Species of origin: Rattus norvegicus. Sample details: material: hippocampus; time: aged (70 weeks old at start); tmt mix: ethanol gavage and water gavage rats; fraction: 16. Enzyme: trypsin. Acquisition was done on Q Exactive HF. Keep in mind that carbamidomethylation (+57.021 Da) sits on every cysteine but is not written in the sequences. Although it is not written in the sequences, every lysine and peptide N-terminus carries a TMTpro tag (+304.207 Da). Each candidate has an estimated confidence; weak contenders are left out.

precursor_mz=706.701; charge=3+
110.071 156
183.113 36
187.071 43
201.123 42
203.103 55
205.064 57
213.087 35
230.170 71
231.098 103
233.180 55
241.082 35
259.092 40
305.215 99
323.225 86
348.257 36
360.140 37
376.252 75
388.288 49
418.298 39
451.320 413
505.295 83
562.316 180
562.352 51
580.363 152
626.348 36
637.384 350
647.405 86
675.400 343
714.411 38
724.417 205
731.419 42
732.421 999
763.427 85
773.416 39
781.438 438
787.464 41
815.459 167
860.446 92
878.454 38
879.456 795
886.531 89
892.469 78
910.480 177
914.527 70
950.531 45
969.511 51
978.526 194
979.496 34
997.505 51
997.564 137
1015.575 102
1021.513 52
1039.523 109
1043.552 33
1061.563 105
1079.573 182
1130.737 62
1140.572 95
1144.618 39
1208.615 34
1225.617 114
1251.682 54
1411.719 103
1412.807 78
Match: AEGLGM(ox)VTEEGSGEK
Estimated confidence: confident, 99%
Not ruled out: none
Theoretical neutral mass: 2117.0807 Da | Explained intensity: 80% | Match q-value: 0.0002 | Protein match: Ryanodine receptor 2 (Ryr2, B0LPN4) | Position in protein: 3802-3816 | Precursor neutral mass: 2117.081 Da
Marked peaks: y1 451.320 | y2 580.363 | y3 637.384 | y4 724.417 | y5 781.438 | y6 910.480 | y7 1039.523 | y8 1140.572 | b1 376.252 | b2 505.295 | b3 562.316 | b4 675.400 | b5 732.421 | b6 879.456 | b7 978.526 | b8 1079.573 | b9 1208.615 | y2-H2O 562.352 | y5-H2O 763.427 | y6-H2O 892.469 | y7-H2O 1021.513 | b5-H2O 714.411 | b6-CH4SO 815.459 | b7-CH4SO 914.527 | b8-CH4SO 1015.575 | b8-H2O 1061.563 | b9-CH4SO 1144.618 | a1 348.257 | a4 647.405 | a7 950.531 | int(VT-H2O) 183.113 | int(EG) 187.071 | int(VT) 201.123 | int(TE-CO) 203.103 | int(GM(ox)) 205.064 | int(TE-H2O) 213.087 | int(TE) 231.098 | int(EE-H2O) 241.082 | int(EE) 259.092 | int(TEE) 360.140 | cleaved tag 305.215